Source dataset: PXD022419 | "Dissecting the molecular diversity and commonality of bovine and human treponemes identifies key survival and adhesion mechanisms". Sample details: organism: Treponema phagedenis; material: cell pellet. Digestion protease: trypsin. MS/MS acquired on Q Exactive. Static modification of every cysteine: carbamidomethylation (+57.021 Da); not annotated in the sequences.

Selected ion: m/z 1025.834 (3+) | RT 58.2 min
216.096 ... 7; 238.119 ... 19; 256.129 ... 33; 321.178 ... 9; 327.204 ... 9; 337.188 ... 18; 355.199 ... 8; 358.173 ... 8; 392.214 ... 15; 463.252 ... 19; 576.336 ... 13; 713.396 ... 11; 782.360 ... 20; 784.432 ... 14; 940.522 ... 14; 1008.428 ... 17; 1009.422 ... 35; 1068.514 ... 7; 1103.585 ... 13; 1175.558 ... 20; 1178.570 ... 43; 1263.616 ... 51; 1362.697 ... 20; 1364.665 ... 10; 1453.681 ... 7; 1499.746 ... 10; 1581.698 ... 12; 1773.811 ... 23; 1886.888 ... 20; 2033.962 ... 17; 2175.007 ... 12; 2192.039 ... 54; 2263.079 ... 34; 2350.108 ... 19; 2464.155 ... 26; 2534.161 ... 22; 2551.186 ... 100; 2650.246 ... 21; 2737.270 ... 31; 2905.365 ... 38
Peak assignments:
| m/z | ion |
|---|---|
| 321.18 | y3+ +SSK |
| 392.21 | y4+ +A |
| 463.25 | y5+ +A |
| 576.34 | y6+ +L |
| 713.40 | y7+ +H |
| 784.43 | y8+ +A |
| 940.52 | y10+ +GV |
| 1103.59 | y11+ +Y |
| 1263.62 | y12+ +C |
| 1362.70 | y13+ +V |
| 1499.75 | y14+ +H |
| 1773.81 | y16+ +CN |
| 1886.89 | y17+ +I |
| 2033.96 | y18+ +F |
| 2192.04 | y20+ +GT |
| 2263.08 | y21+ +A |
| 2350.11 | y22+ +S |
| 1175.56 | y22++ |
| 2464.16 | y23+ +N |
| 2551.19 | y24+ +S |
| 2650.25 | y25+ +V |
| 2737.27 | y26+ +S |
| 2905.37 | y28+ +PA |
| 2534.16 | y24-NH3+ |
| 238.12 | int PAS-H2O |
| 256.13 | int PAS |
| 355.20 | int PASV |
Likeliest peptide: GIPASVSNSAGTFICNHVCYGVAHLAASSK, 0.99
Elemental formula: C132H207N39O42S2; Monoisotopic mass: 3074.4702 Da; Share of listed intensity explained: 77%; Cleavages seen: 22 of 29; From protein: Pyrrolidone-carboxylate peptidase (pcp, A0A0B7GRI8); Position in protein: 127-156; Residues the ladder does not order: G1-I2, P3-A4, G11-T12, C15-N16, G21-V22, S28-K30